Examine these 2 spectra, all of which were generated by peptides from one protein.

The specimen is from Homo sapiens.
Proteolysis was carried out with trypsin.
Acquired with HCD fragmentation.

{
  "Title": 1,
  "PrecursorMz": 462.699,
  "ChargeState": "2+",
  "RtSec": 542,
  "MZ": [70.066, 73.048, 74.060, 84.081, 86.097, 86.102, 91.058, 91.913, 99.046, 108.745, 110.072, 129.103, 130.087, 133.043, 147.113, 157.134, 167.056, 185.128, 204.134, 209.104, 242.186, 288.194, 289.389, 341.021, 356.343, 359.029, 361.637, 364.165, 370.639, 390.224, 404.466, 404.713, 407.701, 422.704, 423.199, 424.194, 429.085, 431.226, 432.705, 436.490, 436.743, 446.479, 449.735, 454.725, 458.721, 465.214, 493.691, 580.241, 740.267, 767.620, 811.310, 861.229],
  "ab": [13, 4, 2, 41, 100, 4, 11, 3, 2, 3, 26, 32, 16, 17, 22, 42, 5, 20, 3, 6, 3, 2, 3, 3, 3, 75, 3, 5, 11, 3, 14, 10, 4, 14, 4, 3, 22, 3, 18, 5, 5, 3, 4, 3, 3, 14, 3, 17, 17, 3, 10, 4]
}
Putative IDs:
1) LAC(cam)DTC(cam)GK: very high
Peaks accounted for:
147.113  y1
204.134  y2
364.165  y3
465.214  y4
580.241  y5
740.267  y6
370.639  y6++
811.310  y7
185.128  b2
129.103  y1-H2O
130.087  y1-NH3
361.637  y6-H2O++
157.134  a2
74.060  T immonium
84.081  K-NH3 immonium
86.097  L/I immonium
133.043  C(cam) immonium

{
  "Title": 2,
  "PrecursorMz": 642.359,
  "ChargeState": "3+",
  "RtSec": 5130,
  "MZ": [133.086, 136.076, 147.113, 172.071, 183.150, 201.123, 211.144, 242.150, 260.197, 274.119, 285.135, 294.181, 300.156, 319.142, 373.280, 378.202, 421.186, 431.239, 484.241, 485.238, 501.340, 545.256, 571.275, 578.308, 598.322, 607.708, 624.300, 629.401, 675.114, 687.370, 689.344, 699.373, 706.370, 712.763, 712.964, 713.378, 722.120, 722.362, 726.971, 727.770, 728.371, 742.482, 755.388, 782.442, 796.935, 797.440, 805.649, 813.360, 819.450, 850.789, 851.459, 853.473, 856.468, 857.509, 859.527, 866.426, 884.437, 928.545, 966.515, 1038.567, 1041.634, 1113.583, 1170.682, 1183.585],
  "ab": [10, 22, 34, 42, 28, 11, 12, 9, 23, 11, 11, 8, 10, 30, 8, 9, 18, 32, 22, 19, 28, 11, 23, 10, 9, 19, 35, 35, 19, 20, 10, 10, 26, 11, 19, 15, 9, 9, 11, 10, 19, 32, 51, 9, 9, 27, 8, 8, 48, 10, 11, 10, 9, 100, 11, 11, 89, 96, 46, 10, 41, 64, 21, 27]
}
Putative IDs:
1) PISGESAIELADIQQILK: very high
Peaks accounted for:
147.113  y1
260.197  y2
373.280  y3
501.340  y4
629.401  y5
742.482  y6
857.509  y7
928.545  y8
1041.634  y9
1170.682  y10
211.144  b2
484.241  b5
571.275  b6
755.388  b8
884.437  b9
1183.585  b12
624.300  b7-H2O
866.426  b9-H2O
183.150  a2
201.123  int. IS
242.150  int. IQ
300.156  int. LAD
485.238  int. DIQQ

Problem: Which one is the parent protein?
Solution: Ras-responsive element-binding protein 1 (RREB1, Q92766).